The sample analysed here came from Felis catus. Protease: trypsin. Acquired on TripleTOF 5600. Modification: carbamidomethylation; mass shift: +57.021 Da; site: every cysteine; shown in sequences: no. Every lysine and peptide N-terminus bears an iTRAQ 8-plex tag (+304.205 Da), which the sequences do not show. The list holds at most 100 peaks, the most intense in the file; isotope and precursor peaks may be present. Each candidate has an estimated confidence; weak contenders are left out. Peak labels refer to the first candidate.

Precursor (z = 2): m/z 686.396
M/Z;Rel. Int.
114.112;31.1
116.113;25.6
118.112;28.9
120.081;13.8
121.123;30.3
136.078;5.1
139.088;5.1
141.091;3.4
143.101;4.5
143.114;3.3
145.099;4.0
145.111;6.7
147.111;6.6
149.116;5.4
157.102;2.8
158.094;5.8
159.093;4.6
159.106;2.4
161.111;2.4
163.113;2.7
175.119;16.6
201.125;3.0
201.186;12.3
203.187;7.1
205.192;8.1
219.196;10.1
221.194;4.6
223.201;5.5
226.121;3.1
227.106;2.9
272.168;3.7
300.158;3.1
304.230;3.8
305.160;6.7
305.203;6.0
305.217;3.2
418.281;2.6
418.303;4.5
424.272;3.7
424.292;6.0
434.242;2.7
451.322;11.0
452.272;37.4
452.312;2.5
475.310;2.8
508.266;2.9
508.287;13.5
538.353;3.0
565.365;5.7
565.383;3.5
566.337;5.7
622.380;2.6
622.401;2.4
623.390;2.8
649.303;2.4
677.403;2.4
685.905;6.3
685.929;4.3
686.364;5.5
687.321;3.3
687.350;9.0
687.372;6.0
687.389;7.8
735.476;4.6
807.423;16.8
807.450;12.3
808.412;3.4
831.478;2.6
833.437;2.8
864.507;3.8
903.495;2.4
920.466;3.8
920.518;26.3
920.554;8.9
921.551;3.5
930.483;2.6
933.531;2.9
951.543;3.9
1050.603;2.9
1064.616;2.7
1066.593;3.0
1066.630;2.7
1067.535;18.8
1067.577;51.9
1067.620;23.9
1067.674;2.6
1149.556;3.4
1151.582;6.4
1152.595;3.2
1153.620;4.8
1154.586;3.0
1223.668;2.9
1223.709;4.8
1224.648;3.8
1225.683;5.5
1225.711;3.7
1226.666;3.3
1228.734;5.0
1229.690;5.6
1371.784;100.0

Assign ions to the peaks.
- 175.119: y1 +R
- 508.287: y4 +SVF
- 807.423: y7 +GLE
- 920.518: y8 +I
- 452.272: b1 +F
- 565.365: b2 +I
- 622.380: b3 +G
- 735.476: b4 +L
- 864.507: b5 +E
- 951.543: b6 +S
- 1050.603: b7 +V
- 158.094: y1-NH3
- 305.160: y2-NH3
- 903.495: y8-NH3
- 933.531: b6-H2O
- 424.292: a1
- 677.403: prec-H2O++
- 1371.784: prec
- 114.112: reporter ion
- 116.113: reporter ion
- 118.112: reporter ion
- 121.123: reporter ion

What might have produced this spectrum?
FIGLESVFR [near certain, 99%]

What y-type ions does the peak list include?
y1, y4, y7 and y8.

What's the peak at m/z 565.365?
At m/z 565.365 the ion is b2, which denotes the first 2 residues (FI), charge 1+.

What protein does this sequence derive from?
Enoyl reductase (ER) domain-containing protein (ZADH2, A0ABI7X6B2), residues 343 to 351.